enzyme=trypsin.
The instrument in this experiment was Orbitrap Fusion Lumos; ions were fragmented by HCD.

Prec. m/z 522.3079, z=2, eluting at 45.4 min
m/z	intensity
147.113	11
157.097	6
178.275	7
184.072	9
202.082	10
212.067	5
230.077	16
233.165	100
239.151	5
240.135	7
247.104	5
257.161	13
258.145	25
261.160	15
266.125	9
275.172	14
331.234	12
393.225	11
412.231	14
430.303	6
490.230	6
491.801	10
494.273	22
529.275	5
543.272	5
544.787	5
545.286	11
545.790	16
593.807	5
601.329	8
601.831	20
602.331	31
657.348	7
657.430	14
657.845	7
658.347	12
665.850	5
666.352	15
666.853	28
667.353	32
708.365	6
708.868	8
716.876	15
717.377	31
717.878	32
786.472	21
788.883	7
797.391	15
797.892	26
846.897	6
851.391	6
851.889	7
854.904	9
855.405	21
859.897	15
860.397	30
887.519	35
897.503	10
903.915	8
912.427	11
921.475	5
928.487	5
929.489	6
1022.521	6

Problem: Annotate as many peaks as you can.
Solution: 147.113 = y1, 157.097 = b1, 240.135 = b2-H2O, 258.145 = b2, 331.234 = y3, 430.303 = y4, 657.430 = y6, 786.472 = y7, 887.519 = y8, 897.503 = b8

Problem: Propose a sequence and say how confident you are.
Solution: (carb)-LTENLVALK - 85%; alternatively something else - 15%

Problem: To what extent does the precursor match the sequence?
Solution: Compared with the calculated m/z (522.3084), the error amounts to -1.0 ppm.

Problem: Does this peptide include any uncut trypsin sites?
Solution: Zero.

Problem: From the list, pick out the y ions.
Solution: y1, y3, y4, y6, y7 and y8.